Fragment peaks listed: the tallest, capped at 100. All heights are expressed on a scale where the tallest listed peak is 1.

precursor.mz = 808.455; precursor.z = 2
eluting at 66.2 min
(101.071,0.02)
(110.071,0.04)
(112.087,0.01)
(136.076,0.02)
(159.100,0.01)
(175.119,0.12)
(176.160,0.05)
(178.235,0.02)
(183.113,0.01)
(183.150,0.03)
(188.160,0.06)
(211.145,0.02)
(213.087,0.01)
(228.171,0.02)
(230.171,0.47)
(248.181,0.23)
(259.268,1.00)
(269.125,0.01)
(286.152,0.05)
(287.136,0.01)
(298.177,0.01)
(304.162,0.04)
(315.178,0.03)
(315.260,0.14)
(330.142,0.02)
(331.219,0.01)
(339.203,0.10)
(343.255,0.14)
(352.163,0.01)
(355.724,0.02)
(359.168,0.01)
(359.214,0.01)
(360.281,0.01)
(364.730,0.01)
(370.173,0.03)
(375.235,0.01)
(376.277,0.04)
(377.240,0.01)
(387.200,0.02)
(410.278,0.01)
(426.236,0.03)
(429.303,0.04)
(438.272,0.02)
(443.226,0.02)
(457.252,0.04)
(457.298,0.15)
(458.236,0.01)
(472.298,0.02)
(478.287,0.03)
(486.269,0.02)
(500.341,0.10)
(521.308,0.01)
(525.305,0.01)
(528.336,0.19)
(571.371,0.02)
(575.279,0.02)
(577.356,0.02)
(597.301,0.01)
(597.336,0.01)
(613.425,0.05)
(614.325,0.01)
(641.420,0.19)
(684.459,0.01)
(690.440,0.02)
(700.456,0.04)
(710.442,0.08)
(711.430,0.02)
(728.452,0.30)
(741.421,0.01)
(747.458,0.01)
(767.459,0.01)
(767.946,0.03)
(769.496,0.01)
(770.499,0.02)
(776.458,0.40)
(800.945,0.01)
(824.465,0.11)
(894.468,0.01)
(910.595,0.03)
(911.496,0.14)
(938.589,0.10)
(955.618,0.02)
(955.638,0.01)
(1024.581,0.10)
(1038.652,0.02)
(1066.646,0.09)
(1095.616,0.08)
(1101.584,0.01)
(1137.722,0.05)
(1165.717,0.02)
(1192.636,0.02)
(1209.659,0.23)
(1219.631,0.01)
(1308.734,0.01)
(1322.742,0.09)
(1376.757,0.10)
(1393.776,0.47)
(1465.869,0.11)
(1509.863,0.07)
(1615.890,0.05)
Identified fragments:
- 230.171: intact tag
- 776.458: parent-CH4SO++
- 728.452: b5
- 1209.659: y11-CH4SO
- 528.336: b3
- 641.420: b4
- 457.298: b2
- 911.496: y8-CH4SO
- 343.255: b1
- 315.260: a1
- 175.119: y1
- 824.465: y7-CH4SO
- 938.589: b7
- 339.203: int. PLQ
- 1024.581: y9-CH4SO
- 500.341: a3
- 1066.646: b8
- 1095.616: y10-CH4SO
- 710.442: b5-H2O
- 286.152: y2-H2O
- 1137.722: a9
- 613.425: a4
- 700.456: a5
- 304.162: y2
- 429.303: a2
- 426.236: int. SPLQ
- 910.595: a7
- 387.200: y6-H2O++
- 438.272: int. PLQV
- 1165.717: b9
- 1038.652: a8
- 101.071: imm Q
- 486.269: y4-CH4SO
- 711.430: b5-NH3
- 287.136: y2-NH3
- 112.087: imm R-NH3
- 614.325: y5-CH4SO
- 298.177: int. LSP
Peptide call: (+229.16)-LNALSPLQVM(+15.99)ER
Conf.: secure, 99%
Source protein: Exodeoxyribonuclease 7 large subunit (xseA, P54521)
Residues: 392-403
Species: Bacillus subtilis
Neutral mass: 1614.895 Da

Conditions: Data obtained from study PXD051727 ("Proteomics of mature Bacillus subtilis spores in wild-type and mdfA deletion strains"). Organism of origin: Bacillus subtilis PY79. Recorded for this sample: strain: PY79; material: mature spores; extract: high pH reversed-phase peptide fraction; fraction: 6. The peptides come from proteins digested with trypsin. Mass spectrometer used: Orbitrap Fusion.